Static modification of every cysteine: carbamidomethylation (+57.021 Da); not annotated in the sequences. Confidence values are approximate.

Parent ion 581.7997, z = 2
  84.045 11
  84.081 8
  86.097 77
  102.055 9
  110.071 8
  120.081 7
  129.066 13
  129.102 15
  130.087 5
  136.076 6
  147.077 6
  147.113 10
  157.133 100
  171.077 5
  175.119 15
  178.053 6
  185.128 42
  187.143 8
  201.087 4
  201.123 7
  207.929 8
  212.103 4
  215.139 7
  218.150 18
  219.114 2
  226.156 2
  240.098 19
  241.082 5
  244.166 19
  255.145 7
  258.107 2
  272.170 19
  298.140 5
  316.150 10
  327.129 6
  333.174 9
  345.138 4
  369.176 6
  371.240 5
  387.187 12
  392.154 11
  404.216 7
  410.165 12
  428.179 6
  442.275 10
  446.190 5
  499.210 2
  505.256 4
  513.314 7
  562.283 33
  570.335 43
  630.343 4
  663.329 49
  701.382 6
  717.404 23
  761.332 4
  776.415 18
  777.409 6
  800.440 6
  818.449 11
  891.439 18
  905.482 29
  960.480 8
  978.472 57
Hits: {"ALSDLTGTADAK": 0.99}
Modified residues: none
Molecular formula: C48H83N13O20
Monoisotopic mass: 1161.5877 Da
Matched intensity: 60%
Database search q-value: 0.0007
Protein: ATP synthase subunit delta (atpH, A0A9R0P4Z2)
Location: 142-153
Protein's organism: Amycolatopsis mediterranei
Residues the ladder does not order: A1-L2
Explained peaks:
84.081: imm(K-NH3)
86.097: imm(L/I)
129.102: y1-H2O
130.087: y1-NH3
147.113: y1
157.133: a2
185.128: b2
187.143: int LT-CO
201.123: y2-NH3
215.139: int LT
218.150: y2
244.166: a3
258.107: int ADA
316.150: y3-NH3
333.174: y3
345.138: int GTAD
369.176: b4-H2O
387.187: b4
404.216: y4
505.256: y5
562.283: y6
663.329: y7
776.415: y8
891.439: y9
978.472: y10

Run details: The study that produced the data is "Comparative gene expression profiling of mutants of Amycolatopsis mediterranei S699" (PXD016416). Sample organism: Amycolatopsis mediterranei S699. Sample details: material: cells. Proteolytic enzyme: trypsin. Acquired on Q Exactive.